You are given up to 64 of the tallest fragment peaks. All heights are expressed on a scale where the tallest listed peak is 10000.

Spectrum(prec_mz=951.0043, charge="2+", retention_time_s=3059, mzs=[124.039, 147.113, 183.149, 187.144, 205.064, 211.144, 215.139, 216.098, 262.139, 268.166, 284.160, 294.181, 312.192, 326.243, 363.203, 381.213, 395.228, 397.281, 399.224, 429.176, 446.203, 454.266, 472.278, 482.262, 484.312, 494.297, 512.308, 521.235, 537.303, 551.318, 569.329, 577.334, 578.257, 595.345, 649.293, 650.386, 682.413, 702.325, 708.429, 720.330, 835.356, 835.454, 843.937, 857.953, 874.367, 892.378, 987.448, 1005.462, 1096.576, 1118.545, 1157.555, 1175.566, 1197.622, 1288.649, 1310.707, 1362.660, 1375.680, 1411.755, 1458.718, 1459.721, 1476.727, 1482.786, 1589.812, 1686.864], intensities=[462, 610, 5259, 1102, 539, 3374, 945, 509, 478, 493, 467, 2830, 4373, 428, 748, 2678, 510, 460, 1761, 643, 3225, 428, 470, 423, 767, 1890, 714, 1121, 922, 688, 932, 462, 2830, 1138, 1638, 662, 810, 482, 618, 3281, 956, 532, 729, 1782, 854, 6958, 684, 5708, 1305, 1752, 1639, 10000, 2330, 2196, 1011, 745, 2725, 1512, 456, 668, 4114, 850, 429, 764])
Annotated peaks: y12 at 1175.57; y9 at 892.38; y10 at 1005.46; internal-PI-CO at 183.15; b3 at 312.19; y15 at 1476.73; internal-PI at 211.14; y7 at 720.33; y3-H2O at 446.20; b3-H2O at 294.18; y5 at 578.26; y14 at 1375.68; y13 at 1288.65; internal-PITS at 399.22; y11 at 1118.55; y12-H2O at 1157.56; y6 at 649.29; b6-H2O at 595.35; y4 at 521.24; a2 at 187.14; y8 at 835.36; b2 at 215.14; internal-PITSIG at 569.33; y9-H2O at 874.37; y17 at 1686.86; y17(2+) at 843.94; internal-PITSI at 512.31; y10-H2O at 987.45; y15-H2O 13C at 1459.72; b7-H2O at 708.43; y1 at 147.11; y7-H2O at 702.33; y2 at 262.14; internal-IGII at 397.28; y15-H2O at 1458.72; y16 at 1589.81
Best match: LTPITSIGIIGDAAGGW[+15.9949]DK (confidence 75%); else none of these (confidence 25%)

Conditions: The sample is from Prevotella intermedia ATCC 25611 = DSM 20706. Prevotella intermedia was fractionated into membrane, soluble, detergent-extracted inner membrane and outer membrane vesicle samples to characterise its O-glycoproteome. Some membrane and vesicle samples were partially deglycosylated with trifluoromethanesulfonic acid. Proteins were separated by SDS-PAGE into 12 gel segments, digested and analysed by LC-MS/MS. Digestion was done with trypsin. MS used: Orbitrap Fusion Lumos.